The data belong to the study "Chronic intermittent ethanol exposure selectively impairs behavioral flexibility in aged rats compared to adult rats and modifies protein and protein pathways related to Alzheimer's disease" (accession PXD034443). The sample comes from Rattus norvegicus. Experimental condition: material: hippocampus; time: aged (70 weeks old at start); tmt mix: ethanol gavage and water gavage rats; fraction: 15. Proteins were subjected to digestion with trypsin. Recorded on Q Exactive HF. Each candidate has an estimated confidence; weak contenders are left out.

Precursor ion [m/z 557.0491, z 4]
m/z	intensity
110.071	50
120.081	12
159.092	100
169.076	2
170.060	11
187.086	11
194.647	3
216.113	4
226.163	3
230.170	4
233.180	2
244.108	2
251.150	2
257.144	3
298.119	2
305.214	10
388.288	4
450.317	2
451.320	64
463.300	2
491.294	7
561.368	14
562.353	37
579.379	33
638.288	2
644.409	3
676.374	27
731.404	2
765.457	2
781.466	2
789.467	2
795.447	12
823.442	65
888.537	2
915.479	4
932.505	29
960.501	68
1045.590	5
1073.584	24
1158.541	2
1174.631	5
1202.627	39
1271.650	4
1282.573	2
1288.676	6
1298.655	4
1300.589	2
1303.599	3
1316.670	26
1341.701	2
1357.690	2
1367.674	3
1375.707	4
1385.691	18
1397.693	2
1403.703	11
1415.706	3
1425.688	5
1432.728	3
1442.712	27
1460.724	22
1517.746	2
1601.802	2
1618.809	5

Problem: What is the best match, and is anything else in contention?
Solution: [TMTpro]-WANFHLENSGWQK[TMTpro], probability 0.99

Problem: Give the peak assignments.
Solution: y1+ = 451.32; y1++ = 226.16; y2+ = 579.38; y3+ = 765.46; b1+ = 491.29; b3+ = 676.37; b4+ = 823.44; b5+ = 960.50; b6+ = 1073.58; b7+ = 1202.63; b8+ = 1316.67; b9+ = 1403.70; b10+ = 1460.72; y2-H2O+ = 561.37; y2-NH3+ = 562.35; b8-H2O+ = 1298.66; b9-H2O+ = 1385.69; b10-H2O+ = 1442.71; a1+ = 463.30; a4+ = 795.45; a5+ = 932.51; a6+ = 1045.59; a7+ = 1174.63; a8+ = 1288.68; a9+ = 1375.71; a10+ = 1432.73; int(GW-CO) = 216.11; int(GW) = 244.11; int(HL) = 251.15; imm(H) = 110.07; imm(F) = 120.08; imm(W) = 159.09; intact tag = 305.21

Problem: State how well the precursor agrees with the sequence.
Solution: The expected m/z is 557.0491, making the error -0.1 ppm.

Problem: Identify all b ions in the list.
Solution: b1, b3, b4, b5, b6, b7, b8, b9 and b10.

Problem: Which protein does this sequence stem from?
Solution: Plastin-3 (Pls3, Q63598), residues 276 to 288.

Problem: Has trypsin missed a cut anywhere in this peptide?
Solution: It has none.